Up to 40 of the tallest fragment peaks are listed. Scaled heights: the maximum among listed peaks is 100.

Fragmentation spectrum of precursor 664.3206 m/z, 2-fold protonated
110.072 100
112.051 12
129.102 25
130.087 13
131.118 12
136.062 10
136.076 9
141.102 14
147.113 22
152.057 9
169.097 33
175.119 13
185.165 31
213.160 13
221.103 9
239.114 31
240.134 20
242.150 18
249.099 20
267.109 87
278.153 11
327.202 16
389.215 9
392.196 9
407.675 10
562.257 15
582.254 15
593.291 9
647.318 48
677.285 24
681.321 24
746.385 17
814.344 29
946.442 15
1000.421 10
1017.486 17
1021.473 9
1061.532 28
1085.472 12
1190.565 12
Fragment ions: nothing assigned
Candidate sequences: no confident match

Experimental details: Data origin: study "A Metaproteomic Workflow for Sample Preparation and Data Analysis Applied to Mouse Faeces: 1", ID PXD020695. Sample details: organism: mouse gut metagenome; material: faeces. Digestion was done with trypsin. Mass spectrometer: Q Exactive HF. Fragmentation method: HCD.